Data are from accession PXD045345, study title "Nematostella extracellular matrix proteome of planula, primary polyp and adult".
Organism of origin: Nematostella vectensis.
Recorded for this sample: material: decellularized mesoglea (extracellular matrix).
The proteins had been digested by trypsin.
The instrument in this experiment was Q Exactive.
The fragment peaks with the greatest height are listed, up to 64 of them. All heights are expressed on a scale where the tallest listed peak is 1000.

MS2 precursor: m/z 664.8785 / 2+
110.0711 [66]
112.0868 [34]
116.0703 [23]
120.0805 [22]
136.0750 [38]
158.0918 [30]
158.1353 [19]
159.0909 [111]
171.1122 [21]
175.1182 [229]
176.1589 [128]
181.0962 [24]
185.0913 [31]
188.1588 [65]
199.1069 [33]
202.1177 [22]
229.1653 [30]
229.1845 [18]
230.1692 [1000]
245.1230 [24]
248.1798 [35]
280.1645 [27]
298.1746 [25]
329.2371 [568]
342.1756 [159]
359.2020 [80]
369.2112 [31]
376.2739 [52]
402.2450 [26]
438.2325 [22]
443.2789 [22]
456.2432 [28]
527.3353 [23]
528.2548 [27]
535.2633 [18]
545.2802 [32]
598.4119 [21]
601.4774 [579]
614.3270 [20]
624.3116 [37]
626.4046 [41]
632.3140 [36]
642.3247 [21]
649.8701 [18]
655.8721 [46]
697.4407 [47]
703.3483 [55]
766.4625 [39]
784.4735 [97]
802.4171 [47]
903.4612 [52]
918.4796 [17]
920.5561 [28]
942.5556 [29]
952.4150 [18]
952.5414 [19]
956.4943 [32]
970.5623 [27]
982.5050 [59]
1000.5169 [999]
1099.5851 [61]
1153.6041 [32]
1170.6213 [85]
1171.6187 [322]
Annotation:
- y1 +R, 175.1182
- y3 +PS, 359.2020
- y4 +W, 545.2802
- y5 +S, 632.3140
- y6 +A, 703.3483
- y7 +V, 802.4171
- y8 +T, 903.4612
- y9 +P, 1000.5169
- b1 +(tmt)-V, 329.2371
- b3 +PT, 527.3353
- b4 +V, 626.4046
- b5 +A, 697.4407
- b6 +S, 784.4735
- y1-NH3, 158.0918
- y2-NH3, 245.1230
- y3-NH3, 342.1756
- y4-NH3, 528.2548
- y9-H2O, 982.5050
- b6-H2O, 766.4625
- b7-H2O, 952.5414
- a4, 598.4119
- precursor-H2O 2+, 655.8721
- VA internal, 171.1122
- PT-H2O internal, 181.0962
- PS internal, 185.0913
- PT internal, 199.1069
- PTV-H2O internal, 280.1645
- PTV internal, 298.1746
- PTVA internal, 369.2112
- PTVAS internal, 456.2432
- PTVASW internal, 642.3247
- imm R-NH3, 112.0868
- imm W, 159.0909
- whole tag, 230.1692
Match: (tmt)-VPTVASWPSR
Match probability: 0.99
Mass error: -2.0 ppm
Cleavages seen: 8 of 9
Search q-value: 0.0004
Protein's organism: Nematostella vectensis